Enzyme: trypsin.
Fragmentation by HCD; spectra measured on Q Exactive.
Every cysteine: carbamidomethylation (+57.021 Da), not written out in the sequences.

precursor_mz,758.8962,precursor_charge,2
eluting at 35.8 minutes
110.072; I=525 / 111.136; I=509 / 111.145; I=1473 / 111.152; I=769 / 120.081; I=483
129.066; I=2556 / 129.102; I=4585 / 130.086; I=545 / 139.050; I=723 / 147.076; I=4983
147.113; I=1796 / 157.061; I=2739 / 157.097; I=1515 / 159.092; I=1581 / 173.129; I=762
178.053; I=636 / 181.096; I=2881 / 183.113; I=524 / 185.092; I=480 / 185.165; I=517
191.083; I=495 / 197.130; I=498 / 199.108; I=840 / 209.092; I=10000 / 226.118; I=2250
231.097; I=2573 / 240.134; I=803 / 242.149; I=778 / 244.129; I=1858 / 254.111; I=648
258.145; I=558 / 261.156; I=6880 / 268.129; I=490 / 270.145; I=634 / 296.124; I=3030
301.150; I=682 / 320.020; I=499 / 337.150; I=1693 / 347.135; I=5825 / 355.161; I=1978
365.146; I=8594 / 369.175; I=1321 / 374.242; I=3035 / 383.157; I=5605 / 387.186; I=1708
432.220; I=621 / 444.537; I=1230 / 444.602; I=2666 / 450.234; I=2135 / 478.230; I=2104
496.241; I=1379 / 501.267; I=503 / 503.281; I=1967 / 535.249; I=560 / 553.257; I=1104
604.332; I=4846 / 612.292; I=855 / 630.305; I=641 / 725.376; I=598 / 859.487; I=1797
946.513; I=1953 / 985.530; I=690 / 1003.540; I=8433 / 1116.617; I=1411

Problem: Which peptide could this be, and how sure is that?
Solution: EPSSLGSVGVTEINK
Estimated confidence: very high, 99%

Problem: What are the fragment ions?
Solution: y1-H2O = 129.102 | y1-NH3 = 130.086 | y1 = 147.113 | internal-VG = 157.097 | internal-PS = 185.092 | a2 = 199.108 | b2-H2O = 209.092 | internal-TE = 231.097 | internal-SLG-H2O = 240.134 | y2-NH3 = 244.129 | internal-SLG = 258.145 | y2 = 261.156 | b3-H2O = 296.124 | internal-GSVG = 301.150 | y3 = 374.242 | b4-H2O = 383.157 | internal-GVTE = 387.186 | b5-H2O = 496.241 | y4 = 503.281 | b6-H2O = 553.257 | y5 = 604.332 | y8 = 859.487 | y9 = 946.513 | y10-H2O = 985.530 | y10 = 1003.540 | y11 = 1116.617

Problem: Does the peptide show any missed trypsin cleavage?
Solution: Count: 0.

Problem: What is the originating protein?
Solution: Uncharacterized protein C1orf226 (C1orf226, A1L170), residues 70 to 84.

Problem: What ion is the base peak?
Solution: m/z 209.092: b2-H2O, the first 2 residues (EP), charge 1+ after loss of water.